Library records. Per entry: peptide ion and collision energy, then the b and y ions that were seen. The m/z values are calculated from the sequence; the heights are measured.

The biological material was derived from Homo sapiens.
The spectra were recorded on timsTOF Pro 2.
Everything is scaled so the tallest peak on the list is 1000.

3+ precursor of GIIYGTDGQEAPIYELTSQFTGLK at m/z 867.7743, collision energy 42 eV
> (643.83 | 1000) y11 2+
> (777.38 | 777) b8
> (780.43 | 777) y7
> (284.20 | 734) b3
> (441.24 | 692) y8 2+
> (418.27 | 625) y4
> (700.38 | 583) y12 2+
> (881.47 | 583) y8
> (748.90 | 517) y13 2+
> (562.30 | 450) y10 2+
> (941.48 | 422) y17 2+
> (565.33 | 355) y5
> (994.56 | 341) y9
> (605.33 | 327) b6
> (1286.66 | 318) y11
> (1034.48 | 308) b10
> (1496.80 | 251) y13
> (905.44 | 246) b9
> (1105.52 | 223) b11
> (447.26 | 185) b4
> (693.39 | 118) y6
> (504.28 | 90) b5
> (1123.60 | 43) y10

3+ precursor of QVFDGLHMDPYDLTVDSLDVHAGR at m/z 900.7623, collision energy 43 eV
> (816.87 | 1000) b14 2+
> (709.81 | 945) b12 2+
> (534.78 | 938) y10 2+
> (539.30 | 924) y5
> (1286.61 | 834) y23 2+
> (797.39 | 793) b7
> (1235.07 | 766) b22 2+
> (1282.68 | 731) y12
> (969.47 | 724) y9
> (829.41 | 689) y15 2+
> (585.30 | 662) y11 2+
> (427.73 | 655) y8 2+
> (1068.54 | 634) y10
> (654.33 | 614) y6
> (854.45 | 593) y8
> (766.35 | 538) b13 2+
> (1163.54 | 517) y21 2+
> (1140.51 | 497) b10
> (928.43 | 455) b8
> (767.42 | 421) y7
> (303.18 | 400) y3
> (1169.59 | 379) y11
> (440.24 | 345) y4
> (1303.58 | 76) b11
> (641.84 | 69) y12 2+

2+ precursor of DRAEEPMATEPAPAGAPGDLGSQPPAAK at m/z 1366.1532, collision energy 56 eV
> (386.24 | 1000) y4
> (1001.44 | 497) b9
> (1130.48 | 345) b10
> (1137.59 | 345) y12
> (483.29 | 331) y5
> (1208.63 | 179) y13

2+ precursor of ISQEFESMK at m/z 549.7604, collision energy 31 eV
> (365.19 | 1000) y3
> (494.23 | 815) y4
> (985.43 | 798) y8
> (821.37 | 653) b7
> (898.40 | 572) y7
> (770.34 | 543) y6
> (605.29 | 532) b5
> (952.41 | 526) b8
> (641.30 | 439) y5

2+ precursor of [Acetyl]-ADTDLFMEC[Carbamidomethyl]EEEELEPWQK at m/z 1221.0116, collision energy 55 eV
> (558.30 | 1000) y4
> (445.16 | 743) b4
> (705.31 | 591) b6
> (558.24 | 412) b5
> (687.35 | 321) y5
> (1187.56 | 319) y9
> (1254.47 | 277) b10
> (461.25 | 235) y3
> (929.47 | 206) y7
> (965.39 | 198) b8
> (1058.52 | 191) y8
> (1605.67 | 172) y12
> (800.43 | 164) y6
> (836.35 | 157) b7
> (330.13 | 150) b3
> (1476.63 | 22) y11

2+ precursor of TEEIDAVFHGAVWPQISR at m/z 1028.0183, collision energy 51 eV
> (905.43 | 1000) b8
> (588.25 | 680) b5
> (600.35 | 645) y5
> (1582.81 | 645) y14
> (786.43 | 610) y6
> (758.36 | 565) b7
> (360.14 | 480) b3
> (1013.55 | 460) y9
> (1170.54 | 390) b11
> (956.53 | 335) y8
> (885.49 | 330) y7
> (1150.61 | 320) y10
> (1099.51 | 300) b10
> (659.29 | 285) b6
> (1297.68 | 270) y11
> (1269.61 | 245) b12
> (1042.48 | 125) b9
> (1396.75 | 45) y12

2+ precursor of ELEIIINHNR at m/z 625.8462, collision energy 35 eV
> (879.52 | 1000) y7
> (766.43 | 825) y6
> (962.53 | 713) b8
> (653.35 | 552) y5
> (540.26 | 524) y4
> (1008.56 | 175) y8

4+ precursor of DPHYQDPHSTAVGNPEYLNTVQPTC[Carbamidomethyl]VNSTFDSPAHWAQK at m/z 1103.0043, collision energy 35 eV
> (760.33 | 1000) b14 2+
> (335.18 | 967) y5 2+
> (703.31 | 960) b13 2+
> (669.35 | 933) y5
> (625.27 | 827) b11 2+
> (1037.48 | 687) y18 2+
> (756.29 | 453) b6
> (513.21 | 360) b4
> (1287.61 | 313) y11
> (1519.66 | 247) b14
> (1011.45 | 140) b18 2+

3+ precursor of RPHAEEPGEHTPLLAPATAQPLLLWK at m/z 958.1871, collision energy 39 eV
> (726.35 | 1000) b13 2+
> (818.42 | 974) b15 2+
> (782.90 | 883) b14 2+
> (570.76 | 876) b10 2+
> (619.37 | 701) y11 2+
> (591.30 | 695) b5
> (621.29 | 656) b11 2+
> (1052.53 | 636) b20 2+
> (1003.46 | 624) b9
> (874.42 | 584) b8
> (446.28 | 565) y3
> (1237.73 | 435) y11
> (720.34 | 428) b6
> (968.59 | 409) y8
> (1631.99 | 357) y15
> (816.50 | 344) y15 2+
> (409.20 | 318) b7 2+
> (769.50 | 299) y6
> (1421.85 | 247) y13
> (1241.57 | 214) b11
> (1140.68 | 208) y10

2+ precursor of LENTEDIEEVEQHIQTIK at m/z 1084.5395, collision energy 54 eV
> (458.22 | 1000) b4
> (702.29 | 872) b6
> (489.30 | 754) y4
> (867.50 | 692) y7
> (587.27 | 656) b5
> (815.38 | 559) b7
> (1095.62 | 549) y9
> (739.45 | 543) y6
> (996.55 | 513) y8
> (602.39 | 508) y5
> (1224.66 | 492) y10
> (944.42 | 487) b8
> (1581.81 | 482) y13
> (361.24 | 467) y3
> (1073.46 | 400) b9
> (1353.70 | 369) y11
> (1172.53 | 344) b10
> (1429.63 | 323) b12
> (357.18 | 236) b3
> (1466.78 | 97) y12